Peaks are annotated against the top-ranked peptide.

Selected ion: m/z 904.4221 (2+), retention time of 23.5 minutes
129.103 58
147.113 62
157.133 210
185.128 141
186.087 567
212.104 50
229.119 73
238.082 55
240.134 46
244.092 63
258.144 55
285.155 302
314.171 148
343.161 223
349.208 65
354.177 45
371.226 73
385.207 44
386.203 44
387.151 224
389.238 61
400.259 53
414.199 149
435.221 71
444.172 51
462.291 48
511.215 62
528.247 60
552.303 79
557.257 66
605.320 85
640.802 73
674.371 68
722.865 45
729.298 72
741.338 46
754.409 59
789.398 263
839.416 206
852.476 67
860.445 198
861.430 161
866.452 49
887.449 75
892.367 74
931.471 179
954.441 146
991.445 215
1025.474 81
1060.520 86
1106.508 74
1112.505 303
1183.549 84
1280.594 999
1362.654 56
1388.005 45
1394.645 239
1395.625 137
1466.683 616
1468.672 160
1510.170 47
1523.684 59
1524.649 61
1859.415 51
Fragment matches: 147.113 is y1+, 389.238 is y3+, 552.303 is y4+, 839.416 is y7+, 954.441 is y8+, 1025.474 is y9+, 1112.505 is y10+, 1183.549 is y11+, 1280.594 is y12+, 640.802 is y12++, 1394.645 is y13+, 1523.684 is y14+, 186.087 is b2+, 285.155 is b3+, 414.199 is b4+, 528.247 is b5+, 129.103 is y1-H2O+, 258.144 is y2-H2O+, 371.226 is y3-H2O+, 605.320 is y5-H2O+, 511.215 is b5-NH3+, 386.203 is a4+, 212.104 is internal-NP, 229.119 is internal-VE, 244.092 is internal-EN, 343.161 is internal-NVE
Potential peptides:
  ANVENPASADSEAYIEK, probability 99%
Mods: none
Elemental formula: C76H118N20O31
Precursor mass error: +1.4 ppm
Intensity explained: 51%
Bonds covered: 12 of 16
Protein match: Kinesin-like protein KIF13B (KIF13B, Q9NQT8)
Protein's organism: Homo sapiens
Observed mass: 1806.830 Da

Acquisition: The sample was prepared from Homo sapiens. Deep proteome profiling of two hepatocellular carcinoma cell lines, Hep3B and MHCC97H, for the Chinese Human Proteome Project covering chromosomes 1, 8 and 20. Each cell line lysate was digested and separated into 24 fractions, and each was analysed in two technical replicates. Conditions of this sample: run type: fraction series; strain: Hep3B; material: cells; health: hepatocellular carcinoma; method: Q Exactive, data-dependent LC-MS/MS; fraction: fraction 16. The fragmentation method was HCD.